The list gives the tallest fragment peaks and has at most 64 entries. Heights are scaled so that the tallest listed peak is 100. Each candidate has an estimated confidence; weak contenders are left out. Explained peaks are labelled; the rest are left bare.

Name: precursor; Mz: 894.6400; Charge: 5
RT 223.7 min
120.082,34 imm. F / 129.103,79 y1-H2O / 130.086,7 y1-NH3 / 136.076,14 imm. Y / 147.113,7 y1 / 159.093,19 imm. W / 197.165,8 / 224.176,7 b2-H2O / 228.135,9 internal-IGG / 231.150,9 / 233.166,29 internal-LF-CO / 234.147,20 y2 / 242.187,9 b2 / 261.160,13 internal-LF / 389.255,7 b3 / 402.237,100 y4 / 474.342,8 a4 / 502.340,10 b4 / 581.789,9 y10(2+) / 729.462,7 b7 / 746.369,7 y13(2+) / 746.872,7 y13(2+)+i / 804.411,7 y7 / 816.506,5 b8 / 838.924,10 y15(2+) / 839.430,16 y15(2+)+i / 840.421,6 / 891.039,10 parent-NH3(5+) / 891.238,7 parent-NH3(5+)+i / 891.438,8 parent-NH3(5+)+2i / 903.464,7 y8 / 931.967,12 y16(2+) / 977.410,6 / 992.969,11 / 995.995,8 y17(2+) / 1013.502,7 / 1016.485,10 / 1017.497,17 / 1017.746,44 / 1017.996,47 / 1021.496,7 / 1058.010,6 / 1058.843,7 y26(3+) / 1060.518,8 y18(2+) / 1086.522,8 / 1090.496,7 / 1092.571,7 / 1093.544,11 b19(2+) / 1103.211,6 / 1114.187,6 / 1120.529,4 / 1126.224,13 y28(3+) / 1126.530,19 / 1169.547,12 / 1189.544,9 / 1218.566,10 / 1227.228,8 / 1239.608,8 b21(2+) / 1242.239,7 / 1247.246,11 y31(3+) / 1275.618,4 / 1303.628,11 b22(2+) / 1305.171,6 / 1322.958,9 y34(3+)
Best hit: KLFIGGLSFETTEESLRNYYEQWGKLTDC[Carbamidomethyl]VVMRDPASK at M+1
ID confidence: 0.50
Runners-up: KLFIGGLSFETTEESLRN[Deamidated]YYEQWGKLTDC[Carbamidomethyl]VVMRDPASK (prob. 0.35)
Deamidation and a 13C precursor both add about 1 Da.
From protein: Heterogeneous nuclear ribonucleoproteins A2/B1 (HNRNPA2B1, P22626); Protein positions: 22-59

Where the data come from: This sample is of Homo sapiens origin. The peptides result from digestion with trypsin. Fragmentation | HCD.